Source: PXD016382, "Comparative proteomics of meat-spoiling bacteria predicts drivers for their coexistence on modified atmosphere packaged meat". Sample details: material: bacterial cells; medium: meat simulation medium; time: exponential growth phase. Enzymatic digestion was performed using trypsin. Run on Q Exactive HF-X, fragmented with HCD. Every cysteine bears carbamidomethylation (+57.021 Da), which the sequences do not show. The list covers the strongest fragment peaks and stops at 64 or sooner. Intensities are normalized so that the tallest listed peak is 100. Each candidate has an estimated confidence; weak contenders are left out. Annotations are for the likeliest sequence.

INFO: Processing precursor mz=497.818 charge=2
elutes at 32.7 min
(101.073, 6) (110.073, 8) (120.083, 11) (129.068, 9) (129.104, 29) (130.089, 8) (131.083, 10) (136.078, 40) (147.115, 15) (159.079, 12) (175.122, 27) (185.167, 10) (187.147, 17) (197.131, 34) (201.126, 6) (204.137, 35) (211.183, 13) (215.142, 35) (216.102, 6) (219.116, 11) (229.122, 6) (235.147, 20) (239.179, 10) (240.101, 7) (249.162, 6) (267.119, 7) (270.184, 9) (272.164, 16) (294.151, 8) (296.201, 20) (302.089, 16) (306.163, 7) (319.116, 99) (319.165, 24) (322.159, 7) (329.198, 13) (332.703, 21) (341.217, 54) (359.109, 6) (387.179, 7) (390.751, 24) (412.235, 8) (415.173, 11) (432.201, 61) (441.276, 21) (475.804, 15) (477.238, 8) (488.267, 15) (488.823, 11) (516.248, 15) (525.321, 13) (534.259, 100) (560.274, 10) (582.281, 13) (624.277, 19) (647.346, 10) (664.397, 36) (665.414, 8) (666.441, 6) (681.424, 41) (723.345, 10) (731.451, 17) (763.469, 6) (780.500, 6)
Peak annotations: y1 +R 175.122, y3 +PG 329.198, y6 +PVR 681.424, y6^2+ 341.217, y7 +V 780.500, y7^2+ 390.751, y8^2+ +T 441.276, b2 +IT 215.142, b6 666.441, y6-17 664.397, y6-17^2+ 332.703, y7-17 763.469, b2-18 197.131, b3-18 296.201, a2 187.147
Interpretation: ITVPVRPGR
Reliability: 0.99
Modified residues: none
Chemical formula: C44H79N15O11
Backbone bonds with an ion: 5 of 8
Protein match: HPr kinase/phosphorylase (hprK, A0A2X0QPX5)
Protein positions: 263-271
Residues the ladder does not order: P4-R6, P7-G8